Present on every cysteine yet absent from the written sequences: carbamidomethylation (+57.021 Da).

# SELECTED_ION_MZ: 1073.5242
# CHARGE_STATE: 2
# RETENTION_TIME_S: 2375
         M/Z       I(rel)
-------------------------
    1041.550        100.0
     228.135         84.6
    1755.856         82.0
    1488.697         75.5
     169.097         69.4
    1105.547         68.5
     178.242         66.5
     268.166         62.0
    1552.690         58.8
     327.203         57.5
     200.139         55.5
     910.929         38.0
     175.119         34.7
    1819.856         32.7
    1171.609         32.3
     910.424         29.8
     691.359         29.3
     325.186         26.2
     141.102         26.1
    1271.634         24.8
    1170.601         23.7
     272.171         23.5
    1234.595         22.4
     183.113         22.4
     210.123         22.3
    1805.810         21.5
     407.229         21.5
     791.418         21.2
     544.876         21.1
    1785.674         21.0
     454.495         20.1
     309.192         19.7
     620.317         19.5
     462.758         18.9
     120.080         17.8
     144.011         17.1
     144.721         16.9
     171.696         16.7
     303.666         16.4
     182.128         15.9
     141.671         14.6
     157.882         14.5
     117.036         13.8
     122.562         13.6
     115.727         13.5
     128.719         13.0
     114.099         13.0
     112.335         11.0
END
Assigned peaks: y1 = 175.119, y5 = 620.317, y6 = 691.359, y10 = 1105.547, y11 = 1234.595, y14 = 1552.690, y17 = 1819.856, y17 2+ = 910.424, b2 = 228.135, b3 = 327.203, y10-CH4SO = 1041.550, y11-CH4SO = 1170.601, y12-CH4SO = 1271.634, y14-CH4SO = 1488.697, y17-CH4SO = 1755.856, b2-H2O = 210.123, b3-H2O = 309.192, b4-NH3 = 407.229, a2 = 200.139, internal-VPA = 268.166, internal-PAVG = 325.186, y17 2+ M+1 = 910.929, y11-CH4SO M+1 = 1171.609
Sequences that fit: {"QVVPAVGCTEPM[Oxidation]AVALCTAR": "90%"}
Mods: oxidation on M12 | Elemental formula: C89H152N26O29S3 | Error: -2.0 ppm | Intensity explained: 65% | Bond coverage: 8 of 19 | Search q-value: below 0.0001 | Measured neutral mass: 2145.034 Da

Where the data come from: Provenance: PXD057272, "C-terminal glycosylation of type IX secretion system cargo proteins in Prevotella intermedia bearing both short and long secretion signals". The sample originates from Prevotella intermedia ATCC 25611 = DSM 20706. Conditions of this sample: strain: ATCC 25611; medium: brain-heart infusion and tryptic soy broth with hemin, vitamin K and cysteine; time: 24 h growth. Peptides were generated by digestion with trypsin. The data come from Orbitrap Fusion Lumos.